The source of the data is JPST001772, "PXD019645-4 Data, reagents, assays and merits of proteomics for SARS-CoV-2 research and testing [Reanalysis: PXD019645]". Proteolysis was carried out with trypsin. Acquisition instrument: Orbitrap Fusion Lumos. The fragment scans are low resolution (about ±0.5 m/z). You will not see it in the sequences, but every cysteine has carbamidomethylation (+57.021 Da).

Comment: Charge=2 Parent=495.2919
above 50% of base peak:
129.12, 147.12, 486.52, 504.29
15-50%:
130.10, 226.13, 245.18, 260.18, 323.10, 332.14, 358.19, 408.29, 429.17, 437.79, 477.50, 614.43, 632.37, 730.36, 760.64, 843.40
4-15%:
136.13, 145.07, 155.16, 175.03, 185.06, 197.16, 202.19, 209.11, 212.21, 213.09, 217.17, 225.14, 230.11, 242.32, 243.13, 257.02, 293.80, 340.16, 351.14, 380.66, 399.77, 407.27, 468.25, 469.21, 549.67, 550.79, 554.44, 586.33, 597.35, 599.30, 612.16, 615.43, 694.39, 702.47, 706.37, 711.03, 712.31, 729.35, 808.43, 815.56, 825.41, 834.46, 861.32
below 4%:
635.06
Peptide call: DNKKPFIK - very high
Mods: none
Calculated mass: 988.5706 Da
Precursor error: -1.3 ppm
Matched intensity: 58%
Bonds covered: 7 of 7
Observed mass: 988.569 Da
Stretches of unproven order: none
Annotated peaks: 129.12: y1-H2O | 504.29: y4 | 147.12: y1 | 486.52: parent-H2O²⁺ | 632.37: y5 | 437.79: y7²⁺ | 260.18: y2 | 358.19: b3 | 760.64: y6 | 730.36: b6 | 843.40: b7 | 469.21: b4-NH3 | 407.27: y3 | 712.31: b6-H2O | 380.66: y6²⁺ | 230.11: b2 | 468.25: b4-H2O | 825.41: b7-H2O | 340.16: b3-H2O | 213.09: b2-NH3 | 202.19: a2